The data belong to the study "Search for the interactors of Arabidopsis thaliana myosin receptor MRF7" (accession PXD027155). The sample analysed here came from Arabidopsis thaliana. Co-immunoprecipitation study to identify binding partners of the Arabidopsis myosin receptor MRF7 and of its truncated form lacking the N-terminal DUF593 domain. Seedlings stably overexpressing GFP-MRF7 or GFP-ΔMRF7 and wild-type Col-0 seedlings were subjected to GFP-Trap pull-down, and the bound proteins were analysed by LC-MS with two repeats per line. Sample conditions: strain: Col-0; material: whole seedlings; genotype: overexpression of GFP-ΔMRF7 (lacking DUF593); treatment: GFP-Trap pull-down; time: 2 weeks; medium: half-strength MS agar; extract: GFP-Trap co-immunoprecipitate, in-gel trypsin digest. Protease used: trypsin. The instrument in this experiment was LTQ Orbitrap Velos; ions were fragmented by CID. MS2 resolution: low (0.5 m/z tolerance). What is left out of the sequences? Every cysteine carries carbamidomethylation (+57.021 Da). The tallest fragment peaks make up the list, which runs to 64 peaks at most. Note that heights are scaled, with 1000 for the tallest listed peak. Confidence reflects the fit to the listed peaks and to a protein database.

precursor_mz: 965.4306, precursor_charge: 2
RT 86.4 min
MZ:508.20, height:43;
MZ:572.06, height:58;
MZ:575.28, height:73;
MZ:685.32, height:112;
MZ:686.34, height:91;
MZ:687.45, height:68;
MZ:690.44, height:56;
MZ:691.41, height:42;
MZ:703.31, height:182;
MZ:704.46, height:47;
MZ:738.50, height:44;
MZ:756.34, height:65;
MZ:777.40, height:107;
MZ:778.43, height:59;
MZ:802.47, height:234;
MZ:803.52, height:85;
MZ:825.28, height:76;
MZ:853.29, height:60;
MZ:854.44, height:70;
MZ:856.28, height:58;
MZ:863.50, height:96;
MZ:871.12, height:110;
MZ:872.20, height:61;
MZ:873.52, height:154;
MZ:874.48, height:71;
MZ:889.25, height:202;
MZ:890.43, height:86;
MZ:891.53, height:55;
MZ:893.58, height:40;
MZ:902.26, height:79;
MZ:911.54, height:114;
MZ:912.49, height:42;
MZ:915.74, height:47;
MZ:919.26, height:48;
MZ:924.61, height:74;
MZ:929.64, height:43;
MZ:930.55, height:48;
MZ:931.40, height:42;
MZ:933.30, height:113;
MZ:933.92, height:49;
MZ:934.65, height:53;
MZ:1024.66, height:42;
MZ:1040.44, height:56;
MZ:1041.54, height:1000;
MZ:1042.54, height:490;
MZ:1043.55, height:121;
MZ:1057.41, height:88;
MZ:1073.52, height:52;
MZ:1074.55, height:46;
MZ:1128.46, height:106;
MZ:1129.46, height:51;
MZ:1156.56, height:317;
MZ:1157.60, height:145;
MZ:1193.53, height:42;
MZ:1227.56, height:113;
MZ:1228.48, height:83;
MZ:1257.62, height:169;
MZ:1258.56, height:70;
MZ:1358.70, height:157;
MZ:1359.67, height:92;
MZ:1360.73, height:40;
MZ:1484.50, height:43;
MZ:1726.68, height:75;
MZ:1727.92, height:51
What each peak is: b5 572.06, y5 575.28, y6-18 685.32, y6 703.31, y6 iso1 704.46, b7-18 756.34, y7 802.47, y7 iso1 803.52, y8 873.52, y8 iso1 874.48, b8 889.25, b8 iso1 890.43, y10 1041.54, y10 iso1 1042.54, b10 1057.41, b11 1128.46, b11 iso1 1129.46, y11 1156.56, y11 iso1 1157.60, b12 1227.56, b12 iso1 1228.48, y12 1257.62, y12 iso1 1258.56, y13 1358.70, y13 iso1 1359.67, b14 1484.50, b16 1726.68
Peptide matches:
#1 GM[Dioxidation]FGM[Oxidation]TTDPAAVQELEGK, 85%
Chemical formula: C80H128N20O31S2
Mass error: -1.5 ppm
Explained intensity: 65%
Cleavages seen: 10 of 17
Observed mass: 1928.847 Da
Order taken from the database: G1-M5, P9-A10, L15-E16, G17-K18